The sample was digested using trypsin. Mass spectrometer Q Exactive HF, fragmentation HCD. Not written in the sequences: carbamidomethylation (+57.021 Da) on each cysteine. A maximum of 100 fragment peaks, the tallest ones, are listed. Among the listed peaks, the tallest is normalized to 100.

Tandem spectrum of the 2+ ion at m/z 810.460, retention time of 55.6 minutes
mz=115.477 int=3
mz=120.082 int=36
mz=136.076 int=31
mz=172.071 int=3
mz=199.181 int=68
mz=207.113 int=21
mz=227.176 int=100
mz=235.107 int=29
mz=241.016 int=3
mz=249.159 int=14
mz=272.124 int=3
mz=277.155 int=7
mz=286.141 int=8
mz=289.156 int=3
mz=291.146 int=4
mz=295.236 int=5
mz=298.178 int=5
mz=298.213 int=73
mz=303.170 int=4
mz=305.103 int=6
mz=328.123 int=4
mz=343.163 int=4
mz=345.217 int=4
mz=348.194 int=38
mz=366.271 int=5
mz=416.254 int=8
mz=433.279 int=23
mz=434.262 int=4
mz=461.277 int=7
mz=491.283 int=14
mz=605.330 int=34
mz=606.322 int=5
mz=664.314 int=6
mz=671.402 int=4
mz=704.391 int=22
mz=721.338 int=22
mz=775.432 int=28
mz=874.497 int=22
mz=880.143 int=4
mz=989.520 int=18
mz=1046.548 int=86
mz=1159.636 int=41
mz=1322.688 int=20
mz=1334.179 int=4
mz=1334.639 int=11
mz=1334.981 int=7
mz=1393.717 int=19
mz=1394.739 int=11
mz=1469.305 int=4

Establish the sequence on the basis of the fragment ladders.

The precursor m/z of 810.460 at charge 2+ translates to a neutral mass of 1618.905 Da.

y-ion ladder, read starting at the C-terminus, from H2O plus a proton (19.018):
y ion 434.262: +415.244 = a stretch that the mass alone does not identify
y ion 491.283: +57.021 = G
y ion 605.330: +114.047 = N
y ion 704.391: +99.061 = V
y ion 775.432: +71.041 = A
y ion 874.497: +99.065 = V
y ion 989.520: +115.023 = D
y ion 1046.548: +57.028 = G
y ion 1159.636: +113.088 = L/I
y ion 1322.688: +163.052 = Y
y ion 1393.717: +71.029 = A
Difference between MH+ and the last y ion: 226.20 = a stretch that the mass alone does not identify

b ladder, read from the N-terminal end, beginning with a proton (1.007):
b2 227.176: +226.169 = a gap consistent with L/I + L/I
b3 298.213: +71.037 = A
b4 461.277: +163.064 = Y

Reading, N- to C-terminus: <gap 226.169>AYLGDVAVNG<gap 415.244> (unresolved stretches are given as masses). I and L are not distinguished.

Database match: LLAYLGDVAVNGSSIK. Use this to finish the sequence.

226.169 Da is LL, whose residues add up to 226.168.
415.244 Da is SSIK, whose residues add up to 415.243.
The whole peptide comes to 1618.893 Da, against 1618.905 measured.

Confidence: 0.99
Peak labels:
- 227.176: b2
- 1046.548: y11
- 298.213: b3
- 199.181: a2
- 1159.636: y12
- 348.194: internal LAY
- 605.330: y6
- 136.076: imm(Y)
- 235.107: internal AY
- 775.432: y8
- 433.279: a4
- 704.391: y7
- 874.497: y9
- 207.113: internal AY-CO
- 1322.688: y13
- 1393.717: y14
- 989.520: y10
- 249.159: internal YL-CO
- 491.283: y5
- 286.141: internal LGD
- 416.254: y4-H2O
- 461.277: b4
- 277.155: internal YL
- 434.262: y4
- 343.163: internal GDVA
- 172.071: internal NG
- 272.124: internal GDV